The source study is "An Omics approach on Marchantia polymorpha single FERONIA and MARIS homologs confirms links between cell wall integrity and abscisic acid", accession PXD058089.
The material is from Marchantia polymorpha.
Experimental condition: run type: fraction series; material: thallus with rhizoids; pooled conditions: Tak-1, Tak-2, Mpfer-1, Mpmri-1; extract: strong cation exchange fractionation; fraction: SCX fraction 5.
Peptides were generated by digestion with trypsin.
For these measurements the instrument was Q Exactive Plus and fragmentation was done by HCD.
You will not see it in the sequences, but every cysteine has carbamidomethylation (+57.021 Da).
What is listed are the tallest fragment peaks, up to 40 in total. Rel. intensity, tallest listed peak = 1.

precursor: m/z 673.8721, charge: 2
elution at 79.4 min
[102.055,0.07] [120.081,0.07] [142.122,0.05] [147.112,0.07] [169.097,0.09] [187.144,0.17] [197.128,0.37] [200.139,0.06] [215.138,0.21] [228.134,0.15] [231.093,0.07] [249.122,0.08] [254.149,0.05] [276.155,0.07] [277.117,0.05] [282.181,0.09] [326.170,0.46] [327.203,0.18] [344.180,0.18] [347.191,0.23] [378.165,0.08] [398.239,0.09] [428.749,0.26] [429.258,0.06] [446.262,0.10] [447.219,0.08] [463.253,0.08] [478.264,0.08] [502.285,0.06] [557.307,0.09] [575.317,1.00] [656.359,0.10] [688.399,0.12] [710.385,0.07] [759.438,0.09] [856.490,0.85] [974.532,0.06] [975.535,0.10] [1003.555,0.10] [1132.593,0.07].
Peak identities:
575.317: y5
856.490: y8
326.170: b3-H2O
197.128: b2-H2O
428.749: y8²⁺
215.138: b2
344.180: b3
187.144: a2
688.399: y6
1003.555: y9
282.181: int PAL
169.097: int PA
759.438: y7
378.165: int TEF
249.122: int EF-CO
478.264: y4
1132.593: y10
120.081: imm. F
102.055: imm. E
147.112: y1
502.285: y9²⁺
277.117: int EF
Match: LTEFPALPPAYK (near certain)
Mods: none
Chemical formula: C66H99N13O17
Calculated monoisotopic mass: 1345.7282 Da
Intensity explained: 73%
Bonds covered: 8 of 11
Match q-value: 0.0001
From protein: PCI domain-containing protein (AXG93_1217s1130, A0A176VU50)
Protein positions: 38-49
Observed mass: 1345.730 Da